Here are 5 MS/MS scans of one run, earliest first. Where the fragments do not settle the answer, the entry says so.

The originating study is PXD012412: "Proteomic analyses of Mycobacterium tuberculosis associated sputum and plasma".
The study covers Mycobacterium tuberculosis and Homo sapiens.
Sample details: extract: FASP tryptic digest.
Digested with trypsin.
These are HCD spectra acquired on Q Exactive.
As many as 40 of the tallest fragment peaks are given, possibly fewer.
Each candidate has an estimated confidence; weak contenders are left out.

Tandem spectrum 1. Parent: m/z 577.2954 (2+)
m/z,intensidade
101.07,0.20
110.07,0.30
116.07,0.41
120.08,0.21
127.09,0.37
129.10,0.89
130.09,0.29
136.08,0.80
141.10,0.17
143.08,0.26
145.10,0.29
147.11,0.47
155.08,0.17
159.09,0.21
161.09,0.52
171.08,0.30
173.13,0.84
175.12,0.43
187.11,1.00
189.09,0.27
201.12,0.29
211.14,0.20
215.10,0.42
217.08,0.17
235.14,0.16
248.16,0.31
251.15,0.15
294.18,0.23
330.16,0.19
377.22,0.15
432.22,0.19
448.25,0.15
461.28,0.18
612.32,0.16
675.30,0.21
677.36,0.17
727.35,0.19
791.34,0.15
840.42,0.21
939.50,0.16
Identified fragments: y1 (147.11), y3 (461.28), y5 (677.36), y6 (840.42), y7 (939.50), b2 (215.10), y1-H2O (129.10), y1-NH3 (130.09), b6-H2O (675.30), a2 (187.11), Imm-Y (136.08), Imm-W (159.09)
Assignment: DVVYTDWKK (0.99)
Elemental formula: C54H80N12O16
Calculated monoisotopic mass: 1152.5815 Da
Mass error: -4.6 ppm
Organism: Homo sapiens

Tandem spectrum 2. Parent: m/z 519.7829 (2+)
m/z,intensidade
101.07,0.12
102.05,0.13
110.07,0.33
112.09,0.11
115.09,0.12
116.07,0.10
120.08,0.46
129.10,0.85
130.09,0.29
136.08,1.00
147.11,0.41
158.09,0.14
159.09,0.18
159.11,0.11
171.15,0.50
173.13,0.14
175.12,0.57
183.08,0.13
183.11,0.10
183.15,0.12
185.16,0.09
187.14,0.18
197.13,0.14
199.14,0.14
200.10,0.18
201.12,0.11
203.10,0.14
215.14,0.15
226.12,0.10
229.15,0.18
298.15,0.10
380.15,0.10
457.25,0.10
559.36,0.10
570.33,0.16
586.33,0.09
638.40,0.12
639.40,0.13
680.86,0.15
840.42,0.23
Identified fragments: none
Assignment: none found

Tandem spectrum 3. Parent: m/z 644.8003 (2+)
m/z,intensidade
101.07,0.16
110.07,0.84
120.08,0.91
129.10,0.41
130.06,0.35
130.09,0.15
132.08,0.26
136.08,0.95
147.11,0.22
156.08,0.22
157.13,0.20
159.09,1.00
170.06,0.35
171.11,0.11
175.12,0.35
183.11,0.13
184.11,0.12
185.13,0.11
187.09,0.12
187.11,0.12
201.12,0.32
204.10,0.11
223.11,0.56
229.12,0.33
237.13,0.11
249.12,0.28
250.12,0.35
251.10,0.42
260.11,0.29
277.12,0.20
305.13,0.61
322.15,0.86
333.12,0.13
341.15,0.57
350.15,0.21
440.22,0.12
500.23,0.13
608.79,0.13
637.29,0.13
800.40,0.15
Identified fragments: y2 (204.10), y3 (341.15), y4 (440.22), b2 (350.15), a2 (322.15), Imm-H (110.07), Imm-Y (136.08), Imm-W (159.09)
Assignment: WYVDGVEVHNA (0.65)

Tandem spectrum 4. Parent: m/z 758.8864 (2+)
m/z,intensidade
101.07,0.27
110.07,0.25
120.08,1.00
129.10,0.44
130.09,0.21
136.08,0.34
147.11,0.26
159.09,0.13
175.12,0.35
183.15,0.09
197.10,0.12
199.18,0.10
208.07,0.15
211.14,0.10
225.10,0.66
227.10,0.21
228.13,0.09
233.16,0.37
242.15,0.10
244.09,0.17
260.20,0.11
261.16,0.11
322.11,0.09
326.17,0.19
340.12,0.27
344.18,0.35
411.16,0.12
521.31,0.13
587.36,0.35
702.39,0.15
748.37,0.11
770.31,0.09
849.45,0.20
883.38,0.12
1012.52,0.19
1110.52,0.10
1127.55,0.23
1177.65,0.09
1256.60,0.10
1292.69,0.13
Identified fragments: y1 (147.11), y2 (260.20), y4 (521.31), y11 (1177.65), y12 (1292.69), b2 (225.10), b3 (340.12), b4 (411.16), b8 (770.31), b9 (883.38), b11 (1110.52), y1-H2O (129.10), y1-NH3 (130.09), b3-H2O (322.11), a2 (197.10), int(IN) (228.13), int(FI-CO) (233.16), int(FI) (261.16), Imm-H (110.07), Imm-F (120.08)
Assignment: SHDASTNGLINFIK (0.99)
Elemental formula: C66H105N19O22
Calculated monoisotopic mass: 1515.7682 Da
Mass error: -6.5 ppm
Organism: Homo sapiens

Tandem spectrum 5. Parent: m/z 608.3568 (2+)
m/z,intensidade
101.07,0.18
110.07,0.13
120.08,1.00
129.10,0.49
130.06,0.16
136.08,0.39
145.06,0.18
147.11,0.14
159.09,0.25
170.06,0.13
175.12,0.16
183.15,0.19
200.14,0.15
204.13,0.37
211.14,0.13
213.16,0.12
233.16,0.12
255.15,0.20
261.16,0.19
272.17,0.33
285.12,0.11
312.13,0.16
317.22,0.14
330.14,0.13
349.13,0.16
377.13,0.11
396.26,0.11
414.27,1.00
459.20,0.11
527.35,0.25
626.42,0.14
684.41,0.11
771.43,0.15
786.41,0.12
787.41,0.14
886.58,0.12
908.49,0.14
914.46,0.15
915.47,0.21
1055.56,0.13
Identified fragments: y1 (147.11), y2 (204.13), y3 (317.22), y4 (414.27), y5 (527.35), y6 (626.42), y8 (886.58), b2 (145.06), b5 (330.14), y1-H2O (129.10), y4-H2O (396.26), b5-H2O (312.13), b6-H2O (459.20), int(LP-CO) (183.15), int(LP) (211.14), int(LV) (213.16), int(FL-CO) (233.16), int(FL) (261.16), Imm-F (120.08)
Assignment: SGGGAFLVLPLGK (0.99)
Elemental formula: C57H94N14O15
Calculated monoisotopic mass: 1214.7023 Da
Mass error: -2.7 ppm
Organism: Homo sapiens